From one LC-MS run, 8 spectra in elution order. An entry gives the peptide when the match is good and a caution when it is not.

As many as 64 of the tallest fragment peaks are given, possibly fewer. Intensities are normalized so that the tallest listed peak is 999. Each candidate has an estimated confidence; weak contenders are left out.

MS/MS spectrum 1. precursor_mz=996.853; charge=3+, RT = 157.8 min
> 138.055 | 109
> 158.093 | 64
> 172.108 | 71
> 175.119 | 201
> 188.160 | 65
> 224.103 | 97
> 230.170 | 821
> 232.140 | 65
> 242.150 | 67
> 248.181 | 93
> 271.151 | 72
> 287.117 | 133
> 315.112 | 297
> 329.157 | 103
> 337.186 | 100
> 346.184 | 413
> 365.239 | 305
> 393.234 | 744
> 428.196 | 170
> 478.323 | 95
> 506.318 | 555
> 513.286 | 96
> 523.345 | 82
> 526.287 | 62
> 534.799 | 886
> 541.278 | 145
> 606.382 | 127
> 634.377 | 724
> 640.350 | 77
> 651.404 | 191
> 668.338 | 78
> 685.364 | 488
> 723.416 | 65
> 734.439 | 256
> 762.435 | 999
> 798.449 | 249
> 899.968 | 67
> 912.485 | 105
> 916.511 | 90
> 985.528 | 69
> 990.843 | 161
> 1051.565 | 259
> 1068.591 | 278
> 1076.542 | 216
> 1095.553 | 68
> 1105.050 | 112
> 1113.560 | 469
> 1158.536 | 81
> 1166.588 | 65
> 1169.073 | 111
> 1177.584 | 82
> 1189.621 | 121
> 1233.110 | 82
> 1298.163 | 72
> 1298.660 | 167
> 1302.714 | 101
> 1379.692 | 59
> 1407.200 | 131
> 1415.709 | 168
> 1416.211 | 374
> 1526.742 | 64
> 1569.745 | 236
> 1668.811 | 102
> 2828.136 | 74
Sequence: (tmt)-YLQQPGC(cam)LLVGTNMDNRLPLENGR selected as M+1
Confidence in the match: near certain, 99%
Modified residues: a TMT 6/10/11-plex tag on the N-terminus and carbamidomethylation on C7
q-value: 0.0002
Neutral mass: 2987.537 Da (M+1 peak)
Peaks accounted for: 175.119 y1 | 232.140 y2 | 346.184 y3 | 685.364 y6 | 798.449 y7 | 1068.591 y9 | 534.799 y9^2+ | 899.968 y16^2+ | 1113.560 y20^2+ | 1177.584 y21^2+ | 1298.163 y23^2+ | 393.234 b1 | 506.318 b2 | 634.377 b3 | 762.435 b4 | 916.511 b6 | 1076.542 b7 | 1189.621 b8 | 1302.714 b9 | 1095.553 b17^2+ | 158.093 y1-17 | 329.157 y3-17 | 668.338 y6-17 | 1051.565 y9-17 | 526.287 y9-17^2+ | 1166.588 y10-17 | 1569.745 y14-17 | 1668.811 y15-17 | 1105.050 y20-17^2+ | 1169.073 y21-17^2+ | 1233.110 y22-17^2+ | 365.239 a1 | 478.323 a2 | 606.382 a3 | 734.439 a4 | 990.843 parent-17^3+ | 242.150 internal-LQ | 271.151 internal-NR | 315.112 internal-PGC(cam) | 428.196 internal-PGC(cam)L | 541.278 internal-PGC(cam)LL | 640.350 internal-PGC(cam)LLV | 230.170 cleaved tag | 1298.660 y23^2+ isotope

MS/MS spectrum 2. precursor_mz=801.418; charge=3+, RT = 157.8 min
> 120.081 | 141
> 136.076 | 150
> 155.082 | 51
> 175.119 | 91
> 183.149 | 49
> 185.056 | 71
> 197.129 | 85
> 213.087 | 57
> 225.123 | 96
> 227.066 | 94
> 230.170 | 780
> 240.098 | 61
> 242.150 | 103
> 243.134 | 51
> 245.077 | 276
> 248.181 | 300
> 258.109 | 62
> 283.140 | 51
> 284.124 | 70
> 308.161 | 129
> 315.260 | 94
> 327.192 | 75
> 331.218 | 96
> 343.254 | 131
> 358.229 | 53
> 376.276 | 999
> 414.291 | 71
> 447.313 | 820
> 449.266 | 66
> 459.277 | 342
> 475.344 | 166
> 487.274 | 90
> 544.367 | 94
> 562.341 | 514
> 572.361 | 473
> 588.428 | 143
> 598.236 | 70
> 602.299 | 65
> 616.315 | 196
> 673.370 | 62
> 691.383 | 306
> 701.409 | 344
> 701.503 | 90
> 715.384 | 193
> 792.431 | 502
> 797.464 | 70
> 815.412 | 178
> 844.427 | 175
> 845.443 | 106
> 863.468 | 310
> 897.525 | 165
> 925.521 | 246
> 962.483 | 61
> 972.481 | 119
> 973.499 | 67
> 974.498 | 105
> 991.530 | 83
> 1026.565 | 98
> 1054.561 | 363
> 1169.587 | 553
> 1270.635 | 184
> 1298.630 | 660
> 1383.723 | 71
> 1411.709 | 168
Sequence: (tmt)-TQLEE(-h2o)LEDELQATEDAK(tmt)
Confidence in the match: very likely, 85%
Modified residues: a TMT 6/10/11-plex tag on the N-terminus, dehydration on E5 and a TMT 6/10/11-plex tag on K17
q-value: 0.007
Neutral mass: 2401.232 Da
Peaks accounted for: 376.276 y1 | 447.313 y2 | 562.341 y3 | 691.383 y4 | 792.431 y5 | 863.468 y6 | 991.530 y7 | 972.481 y15^2+ | 331.218 b1 | 459.277 b2 | 572.361 b3 | 701.409 b4 | 925.521 b6 | 1054.561 b7 | 1169.587 b8 | 1298.630 b9 | 1411.709 b10 | 673.370 y4-18 | 974.498 y7-17 | 544.367 a3 | 897.525 a6 | 1026.565 a7 | 1270.635 a9 | 1383.723 a10 | 197.129 internal-E(-h2o)L-28 | 225.123 internal-E(-h2o)L | 227.066 internal-ED-18 | 242.150 internal-QL | 243.134 internal-LE | 245.077 internal-ED | 230.170 cleaved tag

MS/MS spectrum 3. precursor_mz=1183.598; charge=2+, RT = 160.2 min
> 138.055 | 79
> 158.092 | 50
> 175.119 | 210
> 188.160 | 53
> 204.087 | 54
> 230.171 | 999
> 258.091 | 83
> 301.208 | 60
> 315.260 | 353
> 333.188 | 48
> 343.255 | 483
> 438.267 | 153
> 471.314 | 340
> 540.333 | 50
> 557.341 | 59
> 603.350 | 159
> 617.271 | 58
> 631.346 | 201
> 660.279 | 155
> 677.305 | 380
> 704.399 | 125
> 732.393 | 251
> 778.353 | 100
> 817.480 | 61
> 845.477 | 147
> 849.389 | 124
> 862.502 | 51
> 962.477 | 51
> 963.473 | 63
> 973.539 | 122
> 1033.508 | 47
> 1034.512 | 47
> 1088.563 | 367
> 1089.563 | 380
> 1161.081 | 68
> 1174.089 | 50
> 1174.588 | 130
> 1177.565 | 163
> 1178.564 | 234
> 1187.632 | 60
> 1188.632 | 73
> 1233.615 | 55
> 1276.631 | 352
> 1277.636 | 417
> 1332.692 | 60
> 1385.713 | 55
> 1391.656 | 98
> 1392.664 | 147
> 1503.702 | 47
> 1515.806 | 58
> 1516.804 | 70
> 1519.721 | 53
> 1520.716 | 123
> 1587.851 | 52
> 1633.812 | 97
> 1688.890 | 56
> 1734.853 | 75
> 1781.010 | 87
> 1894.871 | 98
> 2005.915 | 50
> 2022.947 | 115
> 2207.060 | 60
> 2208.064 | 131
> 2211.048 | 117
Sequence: (tmt)-IQC(cam)TLQDVGSALATPC(cam)SSAR selected as M+2
Confidence in the match: near certain, 99%
Modified residues: a TMT 6/10/11-plex tag on the N-terminus, carbamidomethylation on C3 and carbamidomethylation on C16
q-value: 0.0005
Neutral mass: 2365.181 Da (M+2 peak)
Peaks accounted for: 175.119 y1 | 333.188 y3 | 677.305 y6 | 778.353 y7 | 849.389 y8 | 962.477 y9 | 1033.508 y10 | 1177.565 y12 | 1276.631 y13 | 1391.656 y14 | 1519.721 y15 | 343.255 b1 | 471.314 b2 | 631.346 b3 | 732.393 b4 | 845.477 b5 | 973.539 b6 | 1088.563 b7 | 1187.632 b8 | 1515.806 b12 | 158.092 y1-17 | 660.279 y6-17 | 315.260 a1 | 603.350 a3 | 704.399 a4 | 817.480 a5 | 1174.089 parent-17^2+ | 258.091 internal-PC(cam) | 230.171 cleaved tag | 963.473 y9 isotope | 1034.512 y10 isotope | 1089.563 b7 isotope | 1174.588 parent-17^2+ isotope | 1178.564 y12 isotope | 1188.632 b8 isotope | 1277.636 y13 isotope | 1392.664 y14 isotope | 1516.804 b12 isotope | 1520.716 y15 isotope

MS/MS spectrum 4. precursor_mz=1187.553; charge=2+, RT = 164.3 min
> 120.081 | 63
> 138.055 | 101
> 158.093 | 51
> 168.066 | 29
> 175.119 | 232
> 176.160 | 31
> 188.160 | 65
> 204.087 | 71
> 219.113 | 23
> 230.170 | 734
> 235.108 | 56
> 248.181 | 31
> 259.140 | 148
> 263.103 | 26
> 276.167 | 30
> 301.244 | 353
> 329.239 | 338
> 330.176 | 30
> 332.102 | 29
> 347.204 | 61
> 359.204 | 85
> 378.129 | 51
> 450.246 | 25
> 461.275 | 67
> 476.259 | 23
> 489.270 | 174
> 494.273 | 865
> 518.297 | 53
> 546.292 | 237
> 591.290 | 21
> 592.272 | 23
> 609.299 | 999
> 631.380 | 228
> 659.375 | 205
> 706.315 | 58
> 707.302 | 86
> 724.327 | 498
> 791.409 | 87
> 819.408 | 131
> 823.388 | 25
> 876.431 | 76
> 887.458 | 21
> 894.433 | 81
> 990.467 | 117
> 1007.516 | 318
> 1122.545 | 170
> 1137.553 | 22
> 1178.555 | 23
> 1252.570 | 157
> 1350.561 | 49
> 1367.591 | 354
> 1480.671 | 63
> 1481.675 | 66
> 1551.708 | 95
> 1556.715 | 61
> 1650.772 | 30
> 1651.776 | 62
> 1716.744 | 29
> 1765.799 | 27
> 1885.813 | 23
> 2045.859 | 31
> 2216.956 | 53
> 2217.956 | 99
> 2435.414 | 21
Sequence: (tmt)-VC(cam)GLC(cam)GNFDDIAVN(deam)DFATR
Confidence in the match: near certain, 99%
Modified residues: a TMT 6/10/11-plex tag on the N-terminus, carbamidomethylation on C2, carbamidomethylation on C5 and deamidation on N14
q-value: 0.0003
Neutral mass: 2373.091 Da
Peaks accounted for: 175.119 y1 | 276.167 y2 | 347.204 y3 | 494.273 y4 | 609.299 y5 | 724.327 y6 | 823.388 y7 | 894.433 y8 | 1007.516 y9 | 1122.545 y10 | 2045.859 y18 | 329.239 b1 | 489.270 b2 | 546.292 b3 | 659.375 b4 | 819.408 b5 | 876.431 b6 | 990.467 b7 | 1252.570 b9 | 1367.591 b10 | 1480.671 b11 | 1551.708 b12 | 1650.772 b13 | 1765.799 b14 | 158.093 y1-17 | 259.140 y2-17 | 330.176 y3-17 | 476.259 y4-18 | 591.290 y5-18 | 592.272 y5-17 | 706.315 y6-18 | 707.302 y6-17 | 1350.561 b10-17 | 301.244 a1 | 461.275 a2 | 518.297 a3 | 631.380 a4 | 791.409 a5 | 1178.555 parent-18^2+ | 219.113 internal-FA | 235.108 internal-FD-28 | 263.103 internal-FD | 332.102 internal-C(cam)GN | 378.129 internal-FDD | 120.081 imm(F) | 230.170 cleaved tag | 1481.675 b11 isotope

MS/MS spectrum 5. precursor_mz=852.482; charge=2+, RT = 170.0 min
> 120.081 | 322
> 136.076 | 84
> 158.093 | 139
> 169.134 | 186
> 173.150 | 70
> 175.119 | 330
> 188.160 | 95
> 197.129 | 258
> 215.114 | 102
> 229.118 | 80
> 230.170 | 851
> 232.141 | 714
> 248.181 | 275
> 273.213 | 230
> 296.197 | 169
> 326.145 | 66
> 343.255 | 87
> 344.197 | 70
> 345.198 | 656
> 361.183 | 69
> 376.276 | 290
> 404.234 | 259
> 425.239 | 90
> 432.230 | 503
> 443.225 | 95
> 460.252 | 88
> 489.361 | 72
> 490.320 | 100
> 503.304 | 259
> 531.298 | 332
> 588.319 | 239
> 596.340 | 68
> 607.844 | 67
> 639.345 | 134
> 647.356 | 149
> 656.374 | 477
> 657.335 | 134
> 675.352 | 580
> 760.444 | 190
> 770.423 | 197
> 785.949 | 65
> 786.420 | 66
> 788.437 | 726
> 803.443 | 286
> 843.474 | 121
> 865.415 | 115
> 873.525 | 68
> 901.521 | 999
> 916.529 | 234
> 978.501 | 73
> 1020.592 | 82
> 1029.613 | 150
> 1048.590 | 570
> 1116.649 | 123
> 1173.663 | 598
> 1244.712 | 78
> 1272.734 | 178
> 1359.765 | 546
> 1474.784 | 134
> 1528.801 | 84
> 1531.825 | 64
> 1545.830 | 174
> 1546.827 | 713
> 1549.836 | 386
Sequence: (tmt)-DSVGSLLFPVVEGR
Confidence in the match: near certain, 99%
Modified residues: a TMT 6/10/11-plex tag on the N-terminus
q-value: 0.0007
Neutral mass: 1702.949 Da
Peaks accounted for: 175.119 y1 | 232.141 y2 | 361.183 y3 | 460.252 y4 | 656.374 y6 | 803.443 y7 | 916.529 y8 | 1029.613 y9 | 1116.649 y10 | 1173.663 y11 | 1272.734 y12 | 1359.765 y13 | 345.198 b1 | 432.230 b2 | 531.298 b3 | 588.319 b4 | 675.352 b5 | 788.437 b6 | 901.521 b7 | 1048.590 b8 | 1244.712 b10 | 158.093 y1-17 | 215.114 y2-17 | 443.225 y4-17 | 639.345 y6-17 | 786.420 y7-17 | 770.423 b6-18 | 404.234 a2 | 503.304 a3 | 647.356 a5 | 760.444 a6 | 873.525 a7 | 1020.592 a8 | 843.474 parent-18^2+ | 169.134 internal-PV-28 | 197.129 internal-PV | 229.118 internal-VE | 296.197 internal-PVV | 344.197 internal-FPV | 425.239 internal-PVVE | 120.081 imm(F) | 230.170 cleaved tag

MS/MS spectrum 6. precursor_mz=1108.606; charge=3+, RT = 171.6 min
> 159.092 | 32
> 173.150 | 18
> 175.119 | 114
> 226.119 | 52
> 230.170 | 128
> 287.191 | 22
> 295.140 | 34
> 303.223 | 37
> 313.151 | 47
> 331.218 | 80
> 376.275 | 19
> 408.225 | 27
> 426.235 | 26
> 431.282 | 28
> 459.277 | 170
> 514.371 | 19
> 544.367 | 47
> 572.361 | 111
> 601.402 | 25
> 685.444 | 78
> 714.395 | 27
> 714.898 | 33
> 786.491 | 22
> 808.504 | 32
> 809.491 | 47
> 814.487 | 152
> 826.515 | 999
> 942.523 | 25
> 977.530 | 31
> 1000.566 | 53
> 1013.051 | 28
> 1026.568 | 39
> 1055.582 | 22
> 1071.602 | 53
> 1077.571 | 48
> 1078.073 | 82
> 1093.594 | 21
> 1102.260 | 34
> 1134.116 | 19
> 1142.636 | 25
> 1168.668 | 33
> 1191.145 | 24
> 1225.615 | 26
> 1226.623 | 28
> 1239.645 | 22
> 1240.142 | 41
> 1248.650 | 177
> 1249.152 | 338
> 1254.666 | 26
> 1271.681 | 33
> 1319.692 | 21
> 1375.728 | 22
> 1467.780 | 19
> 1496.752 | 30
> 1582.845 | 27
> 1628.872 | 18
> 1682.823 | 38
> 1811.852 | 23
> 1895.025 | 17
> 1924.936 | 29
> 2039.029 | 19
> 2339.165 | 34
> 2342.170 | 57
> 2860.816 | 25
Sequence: (tmt)-TQILEWAAERGPITSAAELNDPQSILLR selected as M+2
Confidence in the match: near certain, 99%
Modified residues: a TMT 6/10/11-plex tag on the N-terminus
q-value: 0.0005
Neutral mass: 3322.796 Da (M+2 peak)
Peaks accounted for: 175.119 y1 | 514.371 y4 | 601.402 y5 | 826.515 y7 | 1055.582 y9 | 1168.668 y10 | 1895.025 y18 | 1254.666 y23^2+ | 1375.728 y25^2+ | 331.218 b1 | 459.277 b2 | 572.361 b3 | 685.444 b4 | 814.487 b5 | 1000.566 b6 | 1071.602 b7 | 1142.636 b8 | 1271.681 b9 | 714.395 b10^2+ | 977.530 b16^2+ | 1013.051 b17^2+ | 1077.571 b18^2+ | 1134.116 b19^2+ | 1191.145 b20^2+ | 1248.650 b21^2+ | 808.504 y7-18 | 809.491 y7-17 | 1467.780 b11-17 | 1239.645 b21-18^2+ | 1240.142 b21-17^2+ | 303.223 a1 | 431.282 a2 | 544.367 a3 | 786.491 a5 | 1102.260 parent-17^3+ | 226.119 internal-PQ | 295.140 internal-PQS-18 | 313.151 internal-PQS | 426.235 internal-PQSI | 159.092 imm(W) | 230.170 cleaved tag | 714.898 b10^2+ isotope | 1078.073 b18^2+ isotope | 1249.152 b21^2+ isotope

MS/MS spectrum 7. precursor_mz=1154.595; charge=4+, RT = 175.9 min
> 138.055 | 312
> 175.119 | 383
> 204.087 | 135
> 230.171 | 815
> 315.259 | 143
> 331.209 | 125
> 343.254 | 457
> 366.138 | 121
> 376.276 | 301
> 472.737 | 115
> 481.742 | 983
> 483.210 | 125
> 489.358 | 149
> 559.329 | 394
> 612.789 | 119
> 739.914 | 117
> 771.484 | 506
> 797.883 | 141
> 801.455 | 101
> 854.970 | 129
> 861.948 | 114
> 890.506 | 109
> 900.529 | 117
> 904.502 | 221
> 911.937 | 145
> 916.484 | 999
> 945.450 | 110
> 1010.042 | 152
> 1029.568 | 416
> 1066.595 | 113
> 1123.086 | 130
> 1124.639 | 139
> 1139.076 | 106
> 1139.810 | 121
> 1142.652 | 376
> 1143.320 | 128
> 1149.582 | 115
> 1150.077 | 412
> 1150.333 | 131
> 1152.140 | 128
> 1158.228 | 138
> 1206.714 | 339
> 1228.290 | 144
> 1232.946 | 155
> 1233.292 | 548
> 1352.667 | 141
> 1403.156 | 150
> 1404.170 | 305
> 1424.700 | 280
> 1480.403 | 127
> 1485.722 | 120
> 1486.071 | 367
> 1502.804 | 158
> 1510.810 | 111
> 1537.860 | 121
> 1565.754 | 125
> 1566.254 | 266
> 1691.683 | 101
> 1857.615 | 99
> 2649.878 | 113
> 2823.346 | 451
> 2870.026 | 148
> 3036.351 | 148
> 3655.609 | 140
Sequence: (tmt)-LSELEDLLPSRPEVPNIIGETEEVELQEFDSTRGSGGGQR selected as M+3
Confidence in the match: very likely, 90%
Modified residues: a TMT 6/10/11-plex tag on the N-terminus
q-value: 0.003
Neutral mass: 4614.351 Da (M+3 peak)
Peaks accounted for: 175.119 y1 | 481.742 y10^2+ | 612.789 y12^2+ | 797.883 y15^2+ | 911.937 y17^2+ | 1403.156 y26^2+ | 1565.754 y29^2+ | 1232.946 y34^3+ | 343.254 b1 | 559.329 b3 | 801.455 b5 | 916.484 b6 | 1029.568 b7 | 1142.652 b8 | 854.970 b13^2+ | 904.502 b14^2+ | 1010.042 b16^2+ | 1066.595 b17^2+ | 945.450 y10-17 | 472.737 y10-18^2+ | 1124.639 b8-18 | 315.259 a1 | 1149.582 parent-17^4+ | 230.171 cleaved tag | 1566.254 y29^2+ isotope

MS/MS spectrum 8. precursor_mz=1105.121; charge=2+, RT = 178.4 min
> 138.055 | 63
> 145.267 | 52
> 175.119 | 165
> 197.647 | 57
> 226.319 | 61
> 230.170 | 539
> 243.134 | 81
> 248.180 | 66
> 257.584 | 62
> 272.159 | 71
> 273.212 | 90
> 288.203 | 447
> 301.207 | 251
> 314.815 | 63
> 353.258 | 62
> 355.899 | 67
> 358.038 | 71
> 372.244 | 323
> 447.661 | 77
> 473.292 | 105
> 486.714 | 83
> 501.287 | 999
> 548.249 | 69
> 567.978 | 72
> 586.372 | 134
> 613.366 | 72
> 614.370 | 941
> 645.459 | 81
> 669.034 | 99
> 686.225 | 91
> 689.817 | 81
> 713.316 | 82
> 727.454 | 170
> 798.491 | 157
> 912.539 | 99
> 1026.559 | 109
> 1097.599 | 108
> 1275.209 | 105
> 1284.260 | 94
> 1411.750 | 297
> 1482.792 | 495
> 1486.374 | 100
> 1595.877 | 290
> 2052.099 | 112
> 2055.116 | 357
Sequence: (tmt)-AAELIANSLATAGD(-h2o)GLIELR
Confidence in the match: toss-up, 45%
Lower-ranked matches: (tmt)-AAELIANSLATAGDGLIE(-h2o)LR (long shot, 25%); (tmt)-AAELIANSLAT(-h2o)AGDGLIELR (long shot, 20%)
Neutral mass: 2208.227 Da
Peaks accounted for (top candidate): 175.119 y1 | 288.203 y2 | 1026.559 y10 | 1097.599 y11 | 1411.750 y14 | 1482.792 y15 | 1595.877 y16 | 301.207 b1 | 372.244 b2 | 501.287 b3 | 614.370 b4 | 727.454 b5 | 798.491 b6 | 912.539 b7 | 273.212 a1 | 473.292 a3 | 586.372 a4 | 243.134 internal-EL | 272.159 internal-SLA | 230.170 cleaved tag

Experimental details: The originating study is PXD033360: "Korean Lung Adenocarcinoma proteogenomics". The sample under study is from Homo sapiens. Peptides were produced with trypsin as the protease. The instrument in this experiment was Q Exactive; ions were fragmented by HCD.